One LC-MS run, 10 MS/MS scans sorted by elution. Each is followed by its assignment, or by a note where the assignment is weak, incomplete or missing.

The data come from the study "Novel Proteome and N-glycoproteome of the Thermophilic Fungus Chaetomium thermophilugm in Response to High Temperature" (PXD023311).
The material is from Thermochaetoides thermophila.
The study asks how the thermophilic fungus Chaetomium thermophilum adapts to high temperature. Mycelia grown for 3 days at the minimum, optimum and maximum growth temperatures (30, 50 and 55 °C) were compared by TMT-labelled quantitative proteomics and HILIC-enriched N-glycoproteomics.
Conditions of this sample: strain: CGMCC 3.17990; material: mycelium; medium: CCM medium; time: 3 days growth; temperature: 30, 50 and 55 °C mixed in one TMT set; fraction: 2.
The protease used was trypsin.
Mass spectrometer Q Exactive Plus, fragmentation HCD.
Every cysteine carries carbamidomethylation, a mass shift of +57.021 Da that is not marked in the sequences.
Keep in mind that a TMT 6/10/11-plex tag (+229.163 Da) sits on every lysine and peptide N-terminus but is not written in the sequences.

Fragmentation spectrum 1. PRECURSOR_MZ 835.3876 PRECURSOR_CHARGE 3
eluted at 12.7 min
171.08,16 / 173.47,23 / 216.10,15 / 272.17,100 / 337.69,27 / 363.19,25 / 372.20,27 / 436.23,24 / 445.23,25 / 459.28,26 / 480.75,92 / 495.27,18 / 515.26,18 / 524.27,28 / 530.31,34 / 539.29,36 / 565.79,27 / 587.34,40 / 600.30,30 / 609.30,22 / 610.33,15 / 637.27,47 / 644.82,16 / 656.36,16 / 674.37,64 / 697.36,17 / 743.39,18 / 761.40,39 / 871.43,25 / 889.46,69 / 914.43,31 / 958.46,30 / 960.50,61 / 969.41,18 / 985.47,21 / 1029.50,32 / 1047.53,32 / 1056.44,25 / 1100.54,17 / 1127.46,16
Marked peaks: 272.17 [y2], 637.27 [y5], 969.41 [y9], 1056.44 [y10], 459.28 [b3], 530.31 [b4], 587.34 [b5], 674.37 [b6], 761.40 [b7], 889.46 [b8], 960.50 [b9], 1047.53 [b10], 539.29 [y5-98], 610.33 [y6-98], 697.36 [y7-98], 958.46 [y10-98], 1100.54 [y12-98], 656.36 [b6-18], 743.39 [b7-18], 216.10 [int SQ]
Candidate sequences:
1. SAAAGSSQASTSAAASSSSAPTS[+79.9663]PR (0.98)
Formula: C93[13C]4H164N30[15N]O44P
Calculated monoisotopic mass: 2503.1391 Da
Share of listed intensity explained: 57%
Precursor neutral mass: 2503.141 Da
Order not shown by the fragments: S1-A3, T11-A15, S17-A20, P21-S23, P24-R25

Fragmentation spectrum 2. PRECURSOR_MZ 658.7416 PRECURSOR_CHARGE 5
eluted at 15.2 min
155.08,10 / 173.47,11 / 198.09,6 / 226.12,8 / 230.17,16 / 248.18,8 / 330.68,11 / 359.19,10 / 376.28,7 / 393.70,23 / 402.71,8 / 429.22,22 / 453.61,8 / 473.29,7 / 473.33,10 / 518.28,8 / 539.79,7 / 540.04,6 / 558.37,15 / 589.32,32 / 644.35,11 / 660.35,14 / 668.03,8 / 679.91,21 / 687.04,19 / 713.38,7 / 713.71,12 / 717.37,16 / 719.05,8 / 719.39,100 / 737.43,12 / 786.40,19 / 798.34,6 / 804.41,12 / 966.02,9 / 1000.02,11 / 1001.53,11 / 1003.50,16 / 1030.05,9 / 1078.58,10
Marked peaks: 376.28 [y1], 473.33 [y2], 558.37 [y5^2+], 679.91 [y7^2+], 453.61 [y7^3+], 737.43 [y8^2+], 966.02 [y13^2+], 644.35 [y13^3+], 668.03 [y14^3+], 1030.05 [y15^2+], 687.04 [y15^3+], 1078.58 [y16^2+], 719.39 [y16^3+], 518.28 [b4], 589.32 [b5], 660.35 [b6], 717.37 [b7], 804.41 [b8], 1003.50 [b11], 786.40 [b8-18], 155.08 [int PG], 226.12 [int PGA], 473.29 [int DK], 230.17 [tag ion]
Candidate sequences:
1. GGSSAAGSAAGMPGASGNAQN[+0.9840]QDKERPK (0.95)
Formula: C126[13C]12H228N39[15N]3O48S
Calculated monoisotopic mass: 3288.6726 Da
Share of listed intensity explained: 70%
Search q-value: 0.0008
Precursor neutral mass: 3288.672 Da
Order not shown by the fragments: G1-S4, A9-G11, S16-Q20, Q22-D23, K24-R26

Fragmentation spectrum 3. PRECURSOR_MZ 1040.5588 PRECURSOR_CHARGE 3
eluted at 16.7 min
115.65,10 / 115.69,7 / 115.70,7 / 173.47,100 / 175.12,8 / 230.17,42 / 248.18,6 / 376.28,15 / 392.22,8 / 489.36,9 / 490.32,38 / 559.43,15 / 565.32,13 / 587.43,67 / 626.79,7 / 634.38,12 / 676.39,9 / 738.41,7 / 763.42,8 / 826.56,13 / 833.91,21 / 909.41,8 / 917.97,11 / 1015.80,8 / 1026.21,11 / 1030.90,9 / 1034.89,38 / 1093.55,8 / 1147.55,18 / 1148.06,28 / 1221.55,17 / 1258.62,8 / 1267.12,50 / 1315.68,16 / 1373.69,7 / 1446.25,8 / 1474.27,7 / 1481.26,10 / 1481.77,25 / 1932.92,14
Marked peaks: 376.28 [y1], 490.32 [y2], 833.91 [y14^2+], 917.97 [y16^2+], 1147.55 [y21^2+], 1267.12 [y24^2+], 587.43 [b1], 826.56 [b4], 1315.68 [b23^2+], 1258.62 [y24-17^2+], 634.38 [b9-18^2+], 559.43 [a1], 1034.89 [precursor-17^3+], 230.17 [tag ion], 1148.06 [y21^2+ M+1]
Candidate sequences:
1. KPAAPSTSSPAPGATTSPTQQADNK with a sodium ion in place of a proton (+21.982 Da) (unlocalised) (0.40)
2. none of these (0.60)
Precursor neutral mass: 3118.655 Da

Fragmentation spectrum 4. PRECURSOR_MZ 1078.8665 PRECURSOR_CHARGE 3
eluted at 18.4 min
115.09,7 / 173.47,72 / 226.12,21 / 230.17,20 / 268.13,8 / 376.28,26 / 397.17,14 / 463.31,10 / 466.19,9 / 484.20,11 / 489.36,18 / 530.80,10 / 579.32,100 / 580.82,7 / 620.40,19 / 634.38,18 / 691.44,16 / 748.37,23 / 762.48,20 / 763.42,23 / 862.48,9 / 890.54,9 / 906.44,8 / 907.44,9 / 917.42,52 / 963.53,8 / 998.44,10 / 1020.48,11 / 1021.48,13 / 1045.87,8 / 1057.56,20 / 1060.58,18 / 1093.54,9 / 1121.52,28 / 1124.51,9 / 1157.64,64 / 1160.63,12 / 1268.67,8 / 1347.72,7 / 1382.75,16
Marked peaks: 376.28 [y1], 463.31 [y2], 634.38 [y4], 763.42 [y5], 862.48 [y6], 963.53 [y7], 1060.58 [y8], 530.80 [y8^2+], 1157.64 [y9], 579.32 [y9^2+], 1382.75 [y11], 748.37 [b5], 906.44 [b7], 1020.48 [b8], 1121.52 [b9], 1268.67 [y10-17], 1093.54 [a9], 226.12 [int QP], 230.17 [tag ion], 907.44 [b7 M+1], 1021.48 [b8 M+1]
Candidate sequences:
1. NTTSN[+0.9840]GTNTPSTSTEQPQPPTVEGNSK isolated at M+1 (0.90)
Formula: C127[13C]8H219N35[15N]2O54
Calculated monoisotopic mass: 3232.5737 Da
Share of listed intensity explained: 58%
Precursor neutral mass: 3233.578 Da (M+1 peak)
Order not shown by the fragments: N1-N5, G6-T7, P10-Q16, P17-Q18, G24-N25

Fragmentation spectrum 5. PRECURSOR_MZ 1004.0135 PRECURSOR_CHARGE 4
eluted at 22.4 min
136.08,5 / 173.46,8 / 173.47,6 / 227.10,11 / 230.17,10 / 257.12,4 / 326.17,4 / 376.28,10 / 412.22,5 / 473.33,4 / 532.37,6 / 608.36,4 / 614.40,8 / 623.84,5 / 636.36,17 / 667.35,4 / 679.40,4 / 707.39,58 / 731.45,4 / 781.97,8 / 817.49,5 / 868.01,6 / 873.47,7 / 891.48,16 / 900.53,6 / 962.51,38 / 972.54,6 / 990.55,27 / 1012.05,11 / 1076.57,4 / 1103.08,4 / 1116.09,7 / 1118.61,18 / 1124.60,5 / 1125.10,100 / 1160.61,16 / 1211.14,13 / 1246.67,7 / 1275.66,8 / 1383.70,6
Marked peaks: 376.28 [y1], 532.37 [y3], 962.51 [y17^2+], 1012.05 [y18^2+], 1076.57 [y19^2+], 1125.10 [y20^2+], 1160.61 [y21^2+], 1211.14 [y22^2+], 1275.66 [y23^2+], 1383.70 [y25^2+], 636.36 [b4], 707.39 [b5], 891.48 [b7], 990.55 [b8], 1118.61 [b9], 1246.67 [b10], 1116.09 [y20-18^2+], 873.47 [b7-18], 972.54 [b8-18], 608.36 [a4], 679.40 [a5], 227.10 [int PE], 257.12 [int QQ], 326.17 [int PEV], 412.22 [int PSVQ], 136.08 [immonium Y], 230.17 [tag ion]
Candidate sequences:
1. VSGYAPSVQQSEETAPEVPTSTRPTSTTSSSTGVK isolated at M+1 (0.90)
Formula: C164[13C]8H281N43[15N]2O64
Calculated monoisotopic mass: 4011.0326 Da
Share of listed intensity explained: 85%
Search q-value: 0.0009
Precursor neutral mass: 4012.025 Da (M+1 peak)
Order not shown by the fragments: V1-Y4, P6-S7, S11-E12, P19-T32, G33-V34

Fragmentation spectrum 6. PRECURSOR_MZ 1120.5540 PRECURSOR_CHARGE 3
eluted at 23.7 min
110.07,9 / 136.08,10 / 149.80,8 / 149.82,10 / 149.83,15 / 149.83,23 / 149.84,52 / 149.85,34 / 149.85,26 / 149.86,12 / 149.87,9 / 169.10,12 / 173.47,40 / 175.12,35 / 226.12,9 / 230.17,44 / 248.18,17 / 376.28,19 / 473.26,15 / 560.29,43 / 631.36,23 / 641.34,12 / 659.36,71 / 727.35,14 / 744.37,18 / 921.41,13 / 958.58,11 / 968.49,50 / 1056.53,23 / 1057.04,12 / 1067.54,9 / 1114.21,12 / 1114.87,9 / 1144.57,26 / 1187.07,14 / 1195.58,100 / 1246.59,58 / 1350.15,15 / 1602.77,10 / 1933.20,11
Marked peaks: 175.12 [y1], 744.37 [y6], 1246.59 [y11], 1195.58 [y22^2+], 1350.15 [y25^2+], 473.26 [b2], 560.29 [b3], 659.36 [b4], 968.49 [b7], 1056.53 [b18^2+], 727.35 [y6-17], 1187.07 [y22-17^2+], 641.34 [b4-18], 631.36 [a4], 1114.21 [precursor-17^3+], 169.10 [int PA], 226.12 [int QP], 136.08 [immonium Y], 230.17 [tag ion]
Candidate sequences:
1. NESVPPDPNREPLPAGPDGPYGQPPYPDR isolated at M+2 (0.90)
Formula: C146[13C]4H222N39[15N]O48
Calculated monoisotopic mass: 3356.6265 Da
Share of listed intensity explained: 60%
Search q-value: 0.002
Precursor neutral mass: 3358.640 Da (M+2 peak)
Order not shown by the fragments: N1-E2, P5-D7, P8-D18, G19-Q23, P24-D28

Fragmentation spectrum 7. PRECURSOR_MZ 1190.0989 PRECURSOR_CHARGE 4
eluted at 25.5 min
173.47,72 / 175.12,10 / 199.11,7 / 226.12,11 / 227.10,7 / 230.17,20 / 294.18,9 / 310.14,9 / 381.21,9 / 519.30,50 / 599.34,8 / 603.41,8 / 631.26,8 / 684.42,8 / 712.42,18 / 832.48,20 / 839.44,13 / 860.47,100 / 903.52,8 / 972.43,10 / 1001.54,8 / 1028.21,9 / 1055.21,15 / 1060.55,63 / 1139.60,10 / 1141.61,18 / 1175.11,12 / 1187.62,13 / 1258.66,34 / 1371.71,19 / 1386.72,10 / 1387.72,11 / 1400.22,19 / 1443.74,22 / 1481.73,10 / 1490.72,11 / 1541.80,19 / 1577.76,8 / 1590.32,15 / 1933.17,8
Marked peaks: 175.12 [y1], 603.41 [y3], 903.52 [y6], 1386.72 [y10], 1258.66 [y18^2+], 839.44 [y18^3+], 1371.71 [y20^2+], 1400.22 [y21^2+], 1443.74 [y22^2+], 1541.80 [y24^2+], 1028.21 [y24^3+], 1590.32 [y25^2+], 1060.55 [y25^3+], 519.30 [b3], 860.47 [b6], 1187.62 [b9], 1490.72 [b12], 1577.76 [b13], 832.48 [a6], 199.11 [int TP], 226.12 [int PQ], 227.10 [int PE], 294.18 [int PPV], 381.21 [int SPPV], 631.26 [int PTESTD], 712.42 [int EQKP], 230.17 [tag ion], 1387.72 [y10 M+1]
Candidate sequences:
1. STTPPFPTESTDSPPVSGPEPAAFEEQKPQEEGNEAKR isolated at M+1 (0.90)
Formula: C199[13C]12H326N49[15N]3O72
Calculated monoisotopic mass: 4755.3760 Da
Share of listed intensity explained: 75%
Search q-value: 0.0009
Precursor neutral mass: 4756.366 Da (M+1 peak)
Order not shown by the fragments: S1-T3, P4-F6, P7-E9, S10-D12, P15-V16, P19-E20, P21-K28, P29-E32, G33-E35, A36-K37

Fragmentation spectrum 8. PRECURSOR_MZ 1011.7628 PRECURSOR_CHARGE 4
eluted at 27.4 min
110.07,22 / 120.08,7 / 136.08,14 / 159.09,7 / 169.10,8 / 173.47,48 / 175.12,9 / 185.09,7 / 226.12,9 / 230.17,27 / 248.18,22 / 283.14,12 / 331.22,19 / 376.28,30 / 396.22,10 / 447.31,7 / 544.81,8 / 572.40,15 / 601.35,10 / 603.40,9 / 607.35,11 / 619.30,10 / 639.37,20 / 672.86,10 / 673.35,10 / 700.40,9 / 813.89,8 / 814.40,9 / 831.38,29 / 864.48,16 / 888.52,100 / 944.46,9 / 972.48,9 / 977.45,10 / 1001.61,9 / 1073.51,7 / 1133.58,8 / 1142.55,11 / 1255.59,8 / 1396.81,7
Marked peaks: 376.28 [y1], 447.31 [y2], 607.35 [y3], 888.52 [y6], 1001.61 [y7], 1396.81 [y11], 331.22 [b1], 639.37 [b4], 864.48 [b6], 813.89 [b13^2+], 1142.55 [b19^2+], 1255.59 [b21^2+], 169.10 [int PA], 226.12 [int PQ], 283.14 [int PAN], 396.22 [int PANL], 110.07 [immonium H], 230.17 [tag ion], 814.40 [b13^2+ M+1]
Candidate sequences:
1. TPPNPQPANNNDHLVQSDDPEHPANLIPALCAK isolated at M+1 (0.75)
2. TPPNPQPANNNDHLVQSDDPEHPAN[+0.9840]LIPALCAK (0.05)
3. none of these (0.20)
Precursor neutral mass: 4043.022 Da (M+1 peak)

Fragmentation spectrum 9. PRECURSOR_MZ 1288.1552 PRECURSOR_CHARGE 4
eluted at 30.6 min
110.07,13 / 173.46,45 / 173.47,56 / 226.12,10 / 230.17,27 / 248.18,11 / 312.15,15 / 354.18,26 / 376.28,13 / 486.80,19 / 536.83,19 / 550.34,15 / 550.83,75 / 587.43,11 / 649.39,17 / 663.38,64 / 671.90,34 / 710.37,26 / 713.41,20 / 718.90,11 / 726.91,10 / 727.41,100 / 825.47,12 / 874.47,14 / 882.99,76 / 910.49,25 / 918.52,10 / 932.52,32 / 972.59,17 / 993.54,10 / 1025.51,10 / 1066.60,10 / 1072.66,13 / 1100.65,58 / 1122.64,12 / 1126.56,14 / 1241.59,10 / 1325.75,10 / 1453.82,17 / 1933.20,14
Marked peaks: 376.28 [y1], 550.34 [y3], 710.37 [y4], 910.49 [y6], 1025.51 [y7], 1126.56 [y8], 1241.59 [y9], 587.43 [b1], 972.59 [b4], 486.80 [b4^2+], 1100.65 [b5], 550.83 [b5^2+], 1325.75 [b7], 663.38 [b7^2+], 1453.82 [b8], 727.41 [b8^2+], 825.47 [b10^2+], 882.99 [b11^2+], 932.52 [b12^2+], 1122.64 [b16^2+], 718.90 [b8-17^2+], 874.47 [b11-17^2+], 1072.66 [a5], 226.12 [int QP], 312.15 [int PVD], 354.18 [int QQP], 110.07 [immonium H], 230.17 [tag ion]
Candidate sequences:
1. KEQQQPQQPVDVPGLLPSSHWASIPVENEDDDTDSLCSSK isolated at M+1 (0.80)
2. KEQQQPQQPVDVPGLLPSSHWASIPVEN[+0.9840]EDDDTDSLCSSK (0.05)
The extra dalton could be deamidation or an isotope peak.
Precursor neutral mass: 5148.592 Da (M+1 peak)

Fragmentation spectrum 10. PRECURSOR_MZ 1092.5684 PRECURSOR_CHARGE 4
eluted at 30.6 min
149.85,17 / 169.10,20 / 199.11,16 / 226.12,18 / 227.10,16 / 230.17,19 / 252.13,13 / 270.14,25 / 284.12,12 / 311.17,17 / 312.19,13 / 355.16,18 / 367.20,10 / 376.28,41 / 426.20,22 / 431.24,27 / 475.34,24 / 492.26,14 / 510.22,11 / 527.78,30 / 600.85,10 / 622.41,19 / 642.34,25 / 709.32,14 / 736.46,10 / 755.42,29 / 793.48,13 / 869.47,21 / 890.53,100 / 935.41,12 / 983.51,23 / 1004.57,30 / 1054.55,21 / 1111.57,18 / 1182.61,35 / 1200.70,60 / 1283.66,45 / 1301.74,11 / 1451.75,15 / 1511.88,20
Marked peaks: 376.28 [y1], 475.34 [y2], 622.41 [y3], 736.46 [y4], 793.48 [y5], 890.53 [y6], 1004.57 [y7], 1200.70 [y9], 600.85 [y9^2+], 1301.74 [y10], 1511.88 [y12], 431.24 [b2], 642.34 [b4], 755.42 [b5], 869.47 [b6], 983.51 [b7], 1054.55 [b8], 1111.57 [b9], 1182.61 [b10], 1283.66 [b11], 1451.75 [b13], 169.10 [int PA], 199.11 [int TP], 226.12 [int PQ], 227.10 [int PE], 252.13 [int ATP-18], 270.14 [int ATP], 284.12 [int PDA], 311.17 [int PVN], 312.19 [int TPI], 355.16 [int PQE], 367.20 [int TPAP], 426.20 [int APQE], 510.22 [int PEPDA], 230.17 [tag ion]
Candidate sequences:
1. SNPNLNNAGATPAPEPDAPQEAPTPATPITPVNPGNFVK isolated at M+3 (0.75)
2. SNPNLNNAGATPAPEPDAPQ[+0.9840]EAPTPATPITPVNPGNFVK isolated at M+2 (0.20)
The extra dalton could be deamidation or an isotope peak.
Precursor neutral mass: 4366.244 Da (M+3 peak)